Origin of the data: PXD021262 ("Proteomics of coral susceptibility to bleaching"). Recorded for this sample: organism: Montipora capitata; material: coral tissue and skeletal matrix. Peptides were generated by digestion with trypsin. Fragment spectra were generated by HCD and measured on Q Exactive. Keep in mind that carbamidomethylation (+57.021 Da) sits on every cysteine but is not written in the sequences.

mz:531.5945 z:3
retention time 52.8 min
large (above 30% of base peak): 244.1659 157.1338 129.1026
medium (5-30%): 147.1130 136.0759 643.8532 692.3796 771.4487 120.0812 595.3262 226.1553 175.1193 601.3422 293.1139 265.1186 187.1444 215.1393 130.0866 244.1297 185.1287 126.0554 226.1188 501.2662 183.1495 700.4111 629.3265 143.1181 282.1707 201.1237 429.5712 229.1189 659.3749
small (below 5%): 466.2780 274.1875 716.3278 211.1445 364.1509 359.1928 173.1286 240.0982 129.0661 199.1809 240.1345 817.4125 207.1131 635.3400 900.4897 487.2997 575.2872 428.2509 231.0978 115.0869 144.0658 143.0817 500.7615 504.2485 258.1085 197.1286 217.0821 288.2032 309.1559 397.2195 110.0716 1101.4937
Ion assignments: y1+ 147.1130, y2+ 244.1659, y3+ 359.1928, y5+ 501.2662, y7+ 629.3265, b2+ 185.1287, b4+ 428.2509, b5+ 575.2872, b7+ 817.4125, y1-H2O+ 129.1026, y1-NH3+ 130.0866, y2-H2O+ 226.1553, a2+ 157.1338, int. AAD 258.1085, int. IDKM[+15.9949] 504.2485
Candidate peptides:
  AIDKM[+15.9949]IEM[+15.9949]GAAADPK (near certain)
PTMs: oxidation on M5 and oxidation on M8
Molecular formula: C66H113N17O24S2
Bond coverage: 9 of 14